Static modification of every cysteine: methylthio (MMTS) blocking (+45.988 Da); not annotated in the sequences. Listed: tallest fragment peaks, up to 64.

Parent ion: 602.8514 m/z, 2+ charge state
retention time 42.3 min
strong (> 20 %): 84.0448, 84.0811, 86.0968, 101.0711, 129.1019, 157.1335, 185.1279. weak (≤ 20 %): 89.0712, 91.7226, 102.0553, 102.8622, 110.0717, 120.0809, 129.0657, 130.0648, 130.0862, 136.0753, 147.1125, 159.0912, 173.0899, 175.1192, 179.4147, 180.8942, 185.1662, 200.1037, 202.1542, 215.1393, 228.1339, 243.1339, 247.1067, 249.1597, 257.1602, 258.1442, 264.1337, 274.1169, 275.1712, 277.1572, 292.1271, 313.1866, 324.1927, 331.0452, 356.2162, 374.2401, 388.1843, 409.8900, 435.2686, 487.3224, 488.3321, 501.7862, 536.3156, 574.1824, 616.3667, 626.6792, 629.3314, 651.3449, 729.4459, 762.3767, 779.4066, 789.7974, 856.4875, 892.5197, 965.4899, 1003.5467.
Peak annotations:
  147.11 y1 +K
  275.17 y2 +Q
  374.24 y3 +V
  487.32 y4 +L
  616.37 y5 +E
  729.45 y6 +I
  892.52 y7 +Y
  185.13 b2 +LA
  313.19 b3 +Q
  129.10 y1-H2O
  130.09 y1-NH3
  257.16 y2-H2O
  258.14 y2-NH3
  1003.55 y8-NH3
  501.79 y8-H2O++
  157.13 a2
  200.10 internal-AQ
  215.14 internal-IE-CO
  228.13 internal-VQ
  243.13 internal-IE
  264.13 internal-QY-CO
  292.13 internal-QY
  356.22 internal-IEL
  84.04 Imm-E-H2O
  84.08 Imm-K-NH3
  86.10 Imm-L/I
  101.07 Imm-Q
  102.06 Imm-E
  136.08 Imm-Y
Peptide call: LAQYIELVQK
Estimated confidence: very strong
PTMs: none | Formula: C56H93N13O16 | Bonds covered: 8 of 9 | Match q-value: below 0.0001 | Protein: Lamin Dm0 (LOC103510146, A0A1S3D420) | Residues: 70-79 | Protein's organism: Diaphorina citri | Precursor neutral mass: 1203.688 Da | Stretches of unproven order: L1-A2

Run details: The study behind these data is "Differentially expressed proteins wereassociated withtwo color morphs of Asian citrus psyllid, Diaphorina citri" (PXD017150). Sample origin: Diaphorina citri. Protease for the digest: trypsin. MS instrument: Q Exactive.